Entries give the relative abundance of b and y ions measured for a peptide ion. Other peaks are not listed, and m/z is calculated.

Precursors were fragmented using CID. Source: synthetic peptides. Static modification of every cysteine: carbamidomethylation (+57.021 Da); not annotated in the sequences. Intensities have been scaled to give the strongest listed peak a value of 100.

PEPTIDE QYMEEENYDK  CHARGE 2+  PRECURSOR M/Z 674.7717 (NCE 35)
262.14 = 27 y2 | 292.13 = 9 b2 | 399.17 = 64 y6²⁺ | 423.17 = 9 b3 | 425.20 = 27 y3 | 529.21 = 45 y8²⁺ | 539.25 = 64 y4 | 610.74 = 91 y9²⁺ | 668.29 = 45 y5 | 797.33 = 100 y6
926.37 = 82 y7 | 1057.41 = 55 y8

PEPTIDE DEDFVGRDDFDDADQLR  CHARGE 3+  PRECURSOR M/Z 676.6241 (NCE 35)
245.08 = 9 b2 | 288.20 = 5 y2 | 360.10 = 15 b3 | 416.26 = 10 y3 | 490.23 = 5 y8²⁺ | 507.17 = 15 b4 | 525.21 = 4 b9²⁺ | 531.29 = 31 y4 | 547.74 = 1 y9²⁺ | 598.75 = 15 b10²⁺
602.33 = 27 y5 | 605.25 = 2 y10²⁺ | 606.24 = 24 b5 | 656.26 = 13 b11²⁺ | 663.26 = 2 b6 | 683.31 = 1 y11²⁺ | 711.82 = 100 y12²⁺ | 713.77 = 17 b12²⁺ | 717.35 = 23 y6 | 749.29 = 21 b13²⁺
761.35 = 36 y13²⁺ | 806.81 = 4 b14²⁺ | 819.36 = 3 b7 | 832.38 = 24 y7 | 834.88 = 33 y14²⁺ | 870.83 = 7 b15²⁺ | 892.40 = 83 y15²⁺ | 927.38 = 9 b16²⁺ | 934.39 = 1 b8 | 979.45 = 3 y8
1049.42 = 7 b9 | 1196.49 = 3 b10 | 1311.51 = 2 b11

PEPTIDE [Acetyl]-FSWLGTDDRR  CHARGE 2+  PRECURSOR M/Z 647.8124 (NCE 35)
277.12 = 4 b2 | 331.22 = 100 y2 | 360.18 = 6 y6²⁺ | 416.72 = 16 y7²⁺ | 446.25 = 46 y3 | 463.20 = 68 b3 | 509.76 = 18 y8²⁺ | 553.27 = 17 y9²⁺ | 561.27 = 3 y4 | 576.28 = 51 b4
633.30 = 20 b5 | 662.32 = 2 y5 | 719.34 = 9 y6 | 734.35 = 10 b6 | 832.43 = 5 y7 | 849.38 = 2 b7 | 1120.51 = 19 b9

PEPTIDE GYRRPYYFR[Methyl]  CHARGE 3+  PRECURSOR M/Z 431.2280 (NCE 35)
168.61 = 2 y2²⁺ | 189.13 = 32 y1 | 221.09 = 5 b2 | 250.14 = 6 y3²⁺ | 267.15 = 71 b4²⁺ | 336.20 = 51 y2 | 377.19 = 8 b3 | 380.19 = 33 y5²⁺ | 397.21 = 7 b6²⁺ | 458.25 = 43 y6²⁺
478.74 = 13 b7²⁺ | 499.27 = 100 y3 | 533.29 = 11 b4 | 536.30 = 2 y7²⁺ | 552.27 = 48 b8²⁺ | 617.83 = 1 y8²⁺ | 630.35 = 21 b5 | 662.33 = 21 y4 | 759.38 = 63 y5

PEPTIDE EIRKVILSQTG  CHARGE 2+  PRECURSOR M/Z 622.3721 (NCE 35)
243.13 = 2 b2 | 305.15 = 5 y3 | 313.70 = 1 b5²⁺ | 370.24 = 2 b6²⁺ | 392.18 = 8 y4 | 399.24 = 9 b3 | 426.79 = 2 b7²⁺ | 470.30 = 9 b8²⁺ | 501.31 = 9 y9²⁺ | 505.26 = 16 y5
527.33 = 11 b4 | 534.33 = 21 b9²⁺ | 557.85 = 100 y10²⁺ | 584.86 = 17 b10²⁺ | 626.40 = 3 b5 | 717.41 = 2 y7 | 739.48 = 51 b6 | 845.51 = 7 y8 | 852.57 = 82 b7 | 939.60 = 30 b8
1001.61 = 2 y9 | 1067.66 = 7 b9

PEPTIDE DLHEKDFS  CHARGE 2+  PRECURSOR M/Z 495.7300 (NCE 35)
229.12 = 2 b2 | 248.62 = 1 y4²⁺ | 253.12 = 4 y2 | 366.18 = 14 b3 | 369.67 = 2 b6²⁺ | 381.67 = 100 y6²⁺ | 438.22 = 38 y7²⁺ | 443.21 = 58 b7²⁺ | 623.31 = 5 b5 | 625.28 = 20 y5
738.34 = 6 b6 | 762.34 = 11 y6 | 885.41 = 6 b7

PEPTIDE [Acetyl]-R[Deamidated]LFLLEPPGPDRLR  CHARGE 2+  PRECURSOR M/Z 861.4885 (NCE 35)
288.20 = 5 y2 | 313.19 = 13 b2 | 405.73 = 2 y7²⁺ | 444.30 = 21 y3 | 454.26 = 65 y8²⁺ | 460.26 = 23 b3 | 518.78 = 1 y9²⁺ | 559.33 = 1 y4 | 573.34 = 28 b4 | 575.32 = 2 y10²⁺
631.86 = 3 y11²⁺ | 639.84 = 2 b11²⁺ | 656.38 = 3 y5 | 686.42 = 19 b5 | 705.40 = 10 y12²⁺ | 713.41 = 5 y6 | 717.89 = 2 b12²⁺ | 761.94 = 23 y13²⁺ | 774.43 = 4 b13²⁺ | 815.47 = 5 b6
907.51 = 100 y8 | 1036.55 = 2 y9 | 1149.64 = 3 y10 | 1262.72 = 2 y11 | 1409.79 = 2 y12 | 1522.87 = 1 y13 | 1547.86 = 9 b13

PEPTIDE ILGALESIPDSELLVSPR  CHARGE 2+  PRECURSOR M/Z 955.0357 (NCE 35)
355.23 = 2 b4 | 359.20 = 20 y3 | 458.27 = 4 y4 | 468.32 = 2 b5 | 571.36 = 7 y5 | 597.36 = 3 b6 | 684.44 = 10 y6 | 797.48 = 18 b8 | 841.95 = 2 y16²⁺ | 900.51 = 2 y8
1112.59 = 100 y10 | 1225.63 = 9 b12 | 1312.71 = 11 y12 | 1441.75 = 6 y13 | 1550.87 = 3 b15 | 1554.84 = 2 y14

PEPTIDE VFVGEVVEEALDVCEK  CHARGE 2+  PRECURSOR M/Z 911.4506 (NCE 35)
276.16 = 2 y2 | 346.21 = 3 b3 | 403.23 = 1 b4 | 436.19 = 57 y3 | 532.28 = 10 b5 | 535.25 = 28 y4 | 631.34 = 28 b6 | 650.28 = 100 y5 | 730.41 = 22 b7 | 763.37 = 46 y6
788.38 = 22 y14²⁺ | 834.40 = 37 y7 | 859.46 = 22 b8 | 861.92 = 4 y15²⁺ | 963.45 = 32 y8 | 988.50 = 22 b9 | 1059.54 = 42 b10 | 1092.49 = 53 y9 | 1172.62 = 56 b11 | 1191.56 = 52 y10
1287.65 = 29 b12 | 1290.62 = 14 y11 | 1386.72 = 49 b13 | 1419.67 = 3 y12 | 1476.69 = 11 y13 | 1546.75 = 5 b14 | 1575.76 = 3 y14 | 1675.79 = 7 b15

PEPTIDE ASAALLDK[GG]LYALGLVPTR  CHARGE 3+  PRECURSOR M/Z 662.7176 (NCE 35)
230.11 = 1 b3 | 276.17 = 1 y2 | 301.15 = 3 b4 | 373.22 = 48 y3 | 378.24 = 5 y7²⁺ | 414.23 = 11 b5 | 472.29 = 50 y4 | 495.29 = 4 y9²⁺ | 499.29 = 5 b9²⁺ | 527.32 = 20 b6
551.83 = 2 y10²⁺ | 580.82 = 8 b10²⁺ | 585.37 = 32 y5 | 616.34 = 28 b11²⁺ | 642.39 = 100 y6 | 672.88 = 19 b12²⁺ | 701.39 = 23 b13²⁺ | 730.42 = 11 y12²⁺ | 755.48 = 16 y7 | 757.93 = 36 b14²⁺
786.96 = 8 y13²⁺ | 807.47 = 36 b15²⁺ | 826.51 = 8 y8 | 843.50 = 7 y14²⁺ | 855.99 = 5 b16²⁺ | 879.02 = 7 y15²⁺ | 884.48 = 4 b8 | 906.52 = 3 b17²⁺ | 914.54 = 3 y16²⁺ | 989.58 = 3 y9
997.57 = 8 b9 | 1102.66 = 1 y10 | 1160.63 = 3 b10 | 1231.67 = 4 b11

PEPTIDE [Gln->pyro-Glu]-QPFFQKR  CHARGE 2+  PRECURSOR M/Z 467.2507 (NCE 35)
175.12 = 35 y1 | 209.09 = 19 b2 | 289.67 = 15 y4²⁺ | 303.21 = 64 y2 | 356.16 = 9 b3 | 363.21 = 89 y5²⁺ | 411.73 = 4 y6²⁺ | 431.27 = 100 y3 | 503.23 = 14 b4 | 578.34 = 67 y4
631.29 = 5 b5 | 725.41 = 37 y5

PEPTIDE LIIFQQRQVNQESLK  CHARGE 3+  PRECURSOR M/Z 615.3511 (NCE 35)
227.18 = 8 b2 | 340.26 = 3 b3 | 450.28 = 1 b7²⁺ | 487.33 = 2 b4 | 514.31 = 3 b8²⁺ | 551.30 = 2 y9²⁺ | 563.84 = 3 b9²⁺ | 604.33 = 2 y5 | 679.36 = 9 y11²⁺ | 718.37 = 5 y6
752.90 = 25 y12²⁺ | 809.44 = 100 y13²⁺ | 817.44 = 3 y7 | 865.98 = 3 y14²⁺

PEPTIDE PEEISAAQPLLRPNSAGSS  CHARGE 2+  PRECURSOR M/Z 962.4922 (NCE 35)
356.15 = 15 b3 | 469.23 = 14 b4 | 556.26 = 4 b5 | 619.27 = 15 y7 | 627.30 = 4 b6 | 653.36 = 2 b12²⁺ | 698.34 = 9 b7 | 758.91 = 3 b14²⁺ | 775.37 = 32 y8 | 802.43 = 3 b15²⁺
826.39 = 22 b8 | 837.94 = 4 b16²⁺ | 849.44 = 2 y17²⁺ | 866.45 = 4 b17²⁺ | 888.45 = 11 y9 | 909.97 = 4 b18²⁺ | 923.45 = 2 b9 | 1001.54 = 3 y10 | 1036.53 = 4 b10 | 1098.59 = 100 y11
1149.61 = 11 b11 | 1226.65 = 18 y12 | 1297.69 = 19 y13 | 1305.72 = 25 b12 | 1368.72 = 9 y14 | 1455.76 = 15 y15 | 1516.81 = 1 b14 | 1568.84 = 3 y16 | 1697.88 = 1 y17